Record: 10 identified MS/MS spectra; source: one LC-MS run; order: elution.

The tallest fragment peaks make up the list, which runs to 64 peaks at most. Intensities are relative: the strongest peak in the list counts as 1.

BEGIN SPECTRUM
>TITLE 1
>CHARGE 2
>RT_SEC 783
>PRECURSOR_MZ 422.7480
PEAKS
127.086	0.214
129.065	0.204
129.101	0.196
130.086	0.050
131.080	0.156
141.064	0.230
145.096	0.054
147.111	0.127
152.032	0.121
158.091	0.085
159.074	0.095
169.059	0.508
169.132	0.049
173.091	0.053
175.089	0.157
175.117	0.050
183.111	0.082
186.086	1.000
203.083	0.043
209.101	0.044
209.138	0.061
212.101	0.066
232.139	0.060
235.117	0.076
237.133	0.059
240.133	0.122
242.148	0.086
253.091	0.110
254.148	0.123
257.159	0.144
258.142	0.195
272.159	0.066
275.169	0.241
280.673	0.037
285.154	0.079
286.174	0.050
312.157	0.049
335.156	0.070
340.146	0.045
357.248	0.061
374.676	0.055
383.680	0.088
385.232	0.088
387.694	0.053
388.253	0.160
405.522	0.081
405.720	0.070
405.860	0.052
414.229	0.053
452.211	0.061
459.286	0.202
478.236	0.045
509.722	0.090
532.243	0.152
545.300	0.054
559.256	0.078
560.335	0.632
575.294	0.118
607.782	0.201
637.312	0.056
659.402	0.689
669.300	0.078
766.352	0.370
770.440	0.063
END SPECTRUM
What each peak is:
147.111 → y1
275.169 → y2
388.253 → y3
459.286 → y4
560.335 → y5
280.673 → y5++
659.402 → y6
186.086 → b2
285.154 → b3
129.101 → y1-H2O
130.086 → y1-NH3
258.142 → y2-NH3
272.159 → y5-NH3++
770.440 → y7-NH3
385.232 → y7-H2O++
169.059 → b2-NH3
158.091 → a2
257.159 → a3
414.229 → precursor-NH3++
145.096 → int(TA-CO)
173.091 → int(TA)
242.148 → int(IQ)
286.174 → int(TAI)
Proposed sequence: GQVTAIQK, 99%
Share of listed intensity explained: 55%

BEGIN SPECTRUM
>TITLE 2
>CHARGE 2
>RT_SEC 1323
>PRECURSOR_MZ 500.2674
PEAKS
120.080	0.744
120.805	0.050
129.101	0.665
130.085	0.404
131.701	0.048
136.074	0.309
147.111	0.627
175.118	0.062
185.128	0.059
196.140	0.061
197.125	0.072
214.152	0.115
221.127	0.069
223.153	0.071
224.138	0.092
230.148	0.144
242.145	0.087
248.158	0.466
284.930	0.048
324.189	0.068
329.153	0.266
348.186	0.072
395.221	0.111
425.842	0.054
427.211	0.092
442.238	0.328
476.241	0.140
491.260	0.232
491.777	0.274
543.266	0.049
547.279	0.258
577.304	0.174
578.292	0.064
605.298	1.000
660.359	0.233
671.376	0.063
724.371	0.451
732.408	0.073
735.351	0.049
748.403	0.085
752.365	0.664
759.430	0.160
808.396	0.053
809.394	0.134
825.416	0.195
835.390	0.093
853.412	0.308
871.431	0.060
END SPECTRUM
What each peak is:
147.111 → y1
248.158 → y2
395.221 → y3
671.376 → y5
329.153 → b3
442.238 → b4
605.298 → b5
752.365 → b6
853.412 → b7
427.211 → b7++
129.101 → y1-H2O
130.085 → y1-NH3
230.148 → y2-H2O
825.416 → y7-H2O
835.390 → b7-H2O
577.304 → a5
724.371 → a6
491.260 → precursor-H2O++
120.080 → imm(F)
136.074 → imm(Y)
Proposed sequence: RGDLYFTK, 95%
Share of listed intensity explained: 73%

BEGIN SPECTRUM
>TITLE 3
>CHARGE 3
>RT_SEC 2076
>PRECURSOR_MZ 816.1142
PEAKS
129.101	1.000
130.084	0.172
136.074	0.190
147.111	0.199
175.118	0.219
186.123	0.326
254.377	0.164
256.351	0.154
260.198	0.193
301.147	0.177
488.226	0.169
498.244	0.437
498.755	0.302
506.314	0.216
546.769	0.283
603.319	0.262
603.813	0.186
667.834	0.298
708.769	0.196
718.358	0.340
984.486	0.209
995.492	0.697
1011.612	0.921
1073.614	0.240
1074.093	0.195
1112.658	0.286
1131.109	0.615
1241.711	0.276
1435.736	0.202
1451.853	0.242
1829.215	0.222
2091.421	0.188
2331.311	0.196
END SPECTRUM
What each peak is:
147.111 → y1
260.198 → y2
1011.612 → y9
506.314 → y9++
1112.658 → y10
1241.711 → y11
1451.853 → y13
1073.614 → y19++
1131.109 → y20++
186.123 → b2
301.147 → b3
995.492 → b9
498.244 → b9++
546.769 → b10++
603.319 → b11++
667.834 → b12++
1435.736 → b13
718.358 → b13++
129.101 → y1-H2O
130.084 → y1-NH3
Proposed sequence: GKDESRPPQPIETPVTNNIILK, 90%
Share of listed intensity explained: 74%

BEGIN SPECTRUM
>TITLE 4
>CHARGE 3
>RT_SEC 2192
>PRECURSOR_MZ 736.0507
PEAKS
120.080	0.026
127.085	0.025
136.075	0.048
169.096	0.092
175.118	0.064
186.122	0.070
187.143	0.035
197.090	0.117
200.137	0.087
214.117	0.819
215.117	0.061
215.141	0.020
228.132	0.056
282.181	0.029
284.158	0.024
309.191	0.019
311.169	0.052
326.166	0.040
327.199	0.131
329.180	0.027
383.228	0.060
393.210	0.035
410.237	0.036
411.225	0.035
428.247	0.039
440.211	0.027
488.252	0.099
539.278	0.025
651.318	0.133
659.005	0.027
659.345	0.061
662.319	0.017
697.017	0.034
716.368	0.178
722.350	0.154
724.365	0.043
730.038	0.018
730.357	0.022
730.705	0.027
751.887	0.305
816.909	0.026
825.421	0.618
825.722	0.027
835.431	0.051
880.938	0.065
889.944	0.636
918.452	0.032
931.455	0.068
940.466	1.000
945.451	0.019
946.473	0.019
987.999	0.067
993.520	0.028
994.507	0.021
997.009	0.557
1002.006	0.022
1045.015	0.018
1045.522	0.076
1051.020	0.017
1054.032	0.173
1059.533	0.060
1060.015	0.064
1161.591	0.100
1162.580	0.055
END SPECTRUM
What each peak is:
175.118 → y1
488.252 → y4
651.318 → y5
326.166 → y5++
722.350 → y6
835.431 → y7
1161.591 → y11
659.345 → y12++
716.368 → y13++
751.887 → y14++
825.421 → y15++
889.944 → y16++
940.466 → y17++
997.009 → y18++
1054.032 → y19++
214.117 → b2
327.199 → b3
428.247 → b4
1045.522 → b9
816.909 → y15-NH3++
880.938 → y16-H2O++
931.455 → y17-H2O++
987.999 → y18-H2O++
1045.015 → y19-H2O++
197.090 → b2-NH3
309.191 → b3-H2O
410.237 → b4-H2O
411.225 → b4-NH3
539.278 → b5-H2O
186.122 → a2
730.038 → precursor-H2O+++
169.096 → int(PA)
200.137 → int(NL-CO)
228.132 → int(NL)
311.169 → int(NLT-H2O)
329.180 → int(NLT)
120.080 → imm(F)
136.075 → imm(Y)
Proposed sequence: VNLTEFANRPAGTLAYGQQR, 99%
Share of listed intensity explained: 88%

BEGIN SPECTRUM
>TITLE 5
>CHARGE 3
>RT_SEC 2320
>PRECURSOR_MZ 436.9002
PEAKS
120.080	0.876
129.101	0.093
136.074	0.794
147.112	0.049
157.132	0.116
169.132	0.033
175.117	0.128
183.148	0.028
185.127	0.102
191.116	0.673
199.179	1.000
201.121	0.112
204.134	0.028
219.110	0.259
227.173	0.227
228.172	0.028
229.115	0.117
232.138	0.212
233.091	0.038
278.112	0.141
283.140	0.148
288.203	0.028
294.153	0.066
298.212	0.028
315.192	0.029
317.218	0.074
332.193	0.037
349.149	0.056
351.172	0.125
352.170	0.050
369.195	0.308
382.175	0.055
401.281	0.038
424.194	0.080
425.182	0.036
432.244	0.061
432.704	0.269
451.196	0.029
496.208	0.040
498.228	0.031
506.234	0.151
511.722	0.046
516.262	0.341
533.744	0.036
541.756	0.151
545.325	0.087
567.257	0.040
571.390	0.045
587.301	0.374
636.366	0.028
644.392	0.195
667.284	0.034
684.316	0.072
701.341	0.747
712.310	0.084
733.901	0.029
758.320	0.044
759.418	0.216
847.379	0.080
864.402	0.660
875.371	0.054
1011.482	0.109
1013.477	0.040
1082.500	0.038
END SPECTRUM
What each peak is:
175.117 → y1
232.138 → y2
369.195 → y3
516.262 → y4
587.301 → y5
294.153 → y5++
701.341 → y6
351.172 → y6++
864.402 → y7
432.704 → y7++
506.234 → y8++
1082.500 → y9
541.756 → y9++
227.173 → b2
298.212 → b3
352.170 → y3-NH3
684.316 → y6-NH3
847.379 → y7-NH3
424.194 → y7-NH3++
199.179 → a2
157.132 → int(IA-CO)
185.127 → int(IA)
191.116 → int(AF-CO)
219.110 → int(AF)
278.112 → int(YN)
332.193 → int(IAF)
349.149 → int(YNA)
120.080 → imm(F)
136.074 → imm(Y)
Proposed sequence: IIAFYNAFHGR, 99%
Share of listed intensity explained: 79%
Further peaks fit a co-eluting peptide: LDVLDGLK (2+, m/z 436.76): y1 147.112, b2 229.115, y3 317.218, y4 432.244, y5 545.325, y6 644.392, y7 759.418

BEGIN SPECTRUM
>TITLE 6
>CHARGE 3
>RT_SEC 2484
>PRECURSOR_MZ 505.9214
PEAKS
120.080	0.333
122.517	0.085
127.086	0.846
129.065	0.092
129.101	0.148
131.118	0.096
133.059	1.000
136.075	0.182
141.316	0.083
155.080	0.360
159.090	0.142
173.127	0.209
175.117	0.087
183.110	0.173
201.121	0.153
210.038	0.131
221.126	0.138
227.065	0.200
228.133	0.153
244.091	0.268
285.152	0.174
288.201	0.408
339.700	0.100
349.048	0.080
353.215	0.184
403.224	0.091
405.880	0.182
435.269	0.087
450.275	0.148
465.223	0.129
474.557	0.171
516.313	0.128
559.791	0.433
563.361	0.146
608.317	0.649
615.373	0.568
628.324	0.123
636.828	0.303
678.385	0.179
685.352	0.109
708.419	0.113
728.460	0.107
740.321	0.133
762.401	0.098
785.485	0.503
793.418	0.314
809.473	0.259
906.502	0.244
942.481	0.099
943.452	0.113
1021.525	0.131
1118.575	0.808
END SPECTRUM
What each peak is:
450.275 → y3
563.361 → y4
678.385 → y5
339.700 → y5++
793.418 → y6
906.502 → y7
1021.525 → y8
1118.575 → y9
559.791 → y9++
608.317 → y10++
405.880 → y10+++
636.828 → y11++
244.091 → b2
129.101 → y1-H2O
227.065 → b2-NH3
120.080 → imm(F)
Proposed sequence: DQGPPDLDDIFRK, 99%
Share of listed intensity explained: 38%

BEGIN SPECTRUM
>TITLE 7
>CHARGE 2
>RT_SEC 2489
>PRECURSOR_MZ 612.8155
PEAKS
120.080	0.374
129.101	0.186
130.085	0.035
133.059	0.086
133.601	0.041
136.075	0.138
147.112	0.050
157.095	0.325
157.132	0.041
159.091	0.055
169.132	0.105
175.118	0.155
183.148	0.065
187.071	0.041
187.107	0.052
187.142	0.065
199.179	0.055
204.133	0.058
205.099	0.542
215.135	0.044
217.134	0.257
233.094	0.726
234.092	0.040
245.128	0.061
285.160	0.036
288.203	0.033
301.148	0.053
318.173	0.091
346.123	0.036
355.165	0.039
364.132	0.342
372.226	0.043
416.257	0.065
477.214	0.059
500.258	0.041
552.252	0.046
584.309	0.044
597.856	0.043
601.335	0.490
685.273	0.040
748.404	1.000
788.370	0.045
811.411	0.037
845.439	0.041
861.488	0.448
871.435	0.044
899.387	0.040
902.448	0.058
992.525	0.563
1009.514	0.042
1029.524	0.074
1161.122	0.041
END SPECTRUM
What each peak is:
175.118 → y1
288.203 → y2
416.257 → y4
601.335 → y6
748.404 → y7
861.488 → y8
992.525 → y9
233.094 → b2
364.132 → b3
477.214 → b4
584.309 → y6-NH3
346.123 → b3-H2O
205.099 → a2
217.134 → int(MI-CO)
245.128 → int(MI)
120.080 → imm(F)
Proposed sequence: TMMIFGQGAIR, 99%
Share of listed intensity explained: 69%

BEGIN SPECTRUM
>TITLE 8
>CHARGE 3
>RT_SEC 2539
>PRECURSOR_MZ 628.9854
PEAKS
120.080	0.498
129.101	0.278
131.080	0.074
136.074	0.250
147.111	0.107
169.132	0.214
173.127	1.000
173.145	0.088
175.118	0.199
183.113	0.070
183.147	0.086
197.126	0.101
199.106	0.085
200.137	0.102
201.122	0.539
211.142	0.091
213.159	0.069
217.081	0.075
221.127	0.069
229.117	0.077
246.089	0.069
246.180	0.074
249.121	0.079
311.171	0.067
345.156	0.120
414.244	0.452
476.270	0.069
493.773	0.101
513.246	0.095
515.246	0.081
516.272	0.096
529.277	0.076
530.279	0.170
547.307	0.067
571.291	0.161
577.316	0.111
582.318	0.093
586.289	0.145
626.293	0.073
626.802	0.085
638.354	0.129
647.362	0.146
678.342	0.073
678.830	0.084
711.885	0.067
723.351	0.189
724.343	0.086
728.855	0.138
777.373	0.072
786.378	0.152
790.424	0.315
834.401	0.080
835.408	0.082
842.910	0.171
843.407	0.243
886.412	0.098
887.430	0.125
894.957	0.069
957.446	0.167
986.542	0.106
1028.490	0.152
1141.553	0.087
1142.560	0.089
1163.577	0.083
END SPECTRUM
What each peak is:
175.118 → y1
414.244 → y4
529.277 → y5
586.289 → y6
723.351 → y7
886.412 → y8
957.446 → y9
1028.490 → y10
1141.553 → y11
571.291 → y11++
678.342 → y13++
728.855 → y14++
786.378 → y15++
842.910 → y16++
201.122 → b2
530.279 → b5
678.830 → b13++
777.373 → y15-H2O++
834.401 → y16-NH3++
183.113 → b2-H2O
173.127 → a2
213.159 → int(VL)
217.081 → int(DT)
229.117 → int(LD)
136.074 → imm(Y)
843.407 → y16++ M+1
1142.560 → y11 M+1
Proposed sequence: SLLDTDVLAAYHGDPAAR, 99%
Share of listed intensity explained: 54%

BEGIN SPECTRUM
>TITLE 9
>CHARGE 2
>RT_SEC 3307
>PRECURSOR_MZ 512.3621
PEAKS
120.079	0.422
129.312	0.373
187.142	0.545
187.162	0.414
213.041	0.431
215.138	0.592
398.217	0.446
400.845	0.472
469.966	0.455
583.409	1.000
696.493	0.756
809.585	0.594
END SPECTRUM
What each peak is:
583.409 → y5
696.493 → y6
809.585 → y7
215.138 → b2
187.142 → a2
Proposed sequence: LTILPLLLK, 90%
Share of listed intensity explained: 54%

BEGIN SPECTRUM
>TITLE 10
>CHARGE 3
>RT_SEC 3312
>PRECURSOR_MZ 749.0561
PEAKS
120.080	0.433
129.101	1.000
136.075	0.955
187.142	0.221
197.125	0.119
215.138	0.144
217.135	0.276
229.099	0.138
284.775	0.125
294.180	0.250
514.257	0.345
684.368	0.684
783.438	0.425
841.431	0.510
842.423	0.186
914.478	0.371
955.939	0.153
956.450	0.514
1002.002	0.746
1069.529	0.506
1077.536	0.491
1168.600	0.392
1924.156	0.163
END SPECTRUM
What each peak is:
294.180 → y2
514.257 → y4
684.368 → y6
783.438 → y7
914.478 → y8
1077.536 → y9
841.431 → b8
1069.529 → b10
1168.600 → b11
229.099 → int(PM)
120.080 → imm(F)
136.075 → imm(Y)
Proposed sequence: AKVNVDVDPMVYMVGIGYKF, 90%
Share of listed intensity explained: 60%

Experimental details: Proteins were cut into peptides with trypsin. The mass spectrometer used was Orbitrap Exploris 480, with HCD as the fragmentation method.